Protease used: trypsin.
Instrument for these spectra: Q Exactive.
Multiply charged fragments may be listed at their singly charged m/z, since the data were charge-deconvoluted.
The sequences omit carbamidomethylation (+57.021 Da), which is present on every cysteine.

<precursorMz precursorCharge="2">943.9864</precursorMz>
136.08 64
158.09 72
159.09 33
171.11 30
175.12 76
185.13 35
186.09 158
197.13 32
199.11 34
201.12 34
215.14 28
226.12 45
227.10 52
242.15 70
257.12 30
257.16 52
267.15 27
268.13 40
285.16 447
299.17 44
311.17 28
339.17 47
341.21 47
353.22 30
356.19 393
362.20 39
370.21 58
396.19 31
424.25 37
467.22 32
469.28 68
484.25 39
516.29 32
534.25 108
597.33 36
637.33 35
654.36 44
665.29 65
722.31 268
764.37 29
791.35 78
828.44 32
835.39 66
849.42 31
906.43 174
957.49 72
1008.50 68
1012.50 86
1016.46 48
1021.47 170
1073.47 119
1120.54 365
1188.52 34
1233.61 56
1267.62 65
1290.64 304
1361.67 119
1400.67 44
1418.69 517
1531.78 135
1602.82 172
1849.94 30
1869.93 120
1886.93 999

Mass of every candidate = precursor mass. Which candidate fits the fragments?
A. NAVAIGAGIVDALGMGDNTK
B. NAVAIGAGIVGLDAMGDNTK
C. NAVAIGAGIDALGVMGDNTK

NAVAIGAGIVDALGMGDNTK, option A. The number of matched b and y ions is 20 for A, 17 for B and 17 for C.

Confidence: 0.99
Peaks accounted for: y(3) at 362.20 | y(5) at 534.25 | y(6) at 665.29 | y(7) at 722.31 | y(8) at 835.39 | y(9) at 906.43 | y(10) at 1021.47 | y(11) at 1120.54 | y(12) at 1233.61 | y(13) at 1290.64 | y(14) at 1361.67 | y(15) at 1418.69 | y(16) at 1531.78 | y(17) at 1602.82 | b(2) at 186.09 | b(3) at 285.16 | b(4) at 356.19 | b(5) at 469.28 | b(7) at 597.33 | b(8) at 654.36 | b(3)-H2O at 267.15 | b(3)-NH3 at 268.13 | b(4)-NH3 at 339.17 | b(8)-NH3 at 637.33 | a(2) at 158.09 | a(3) at 257.16 | internal AV at 171.11 | internal AI at 185.13 | internal AVA at 242.15 | internal IGAG at 299.17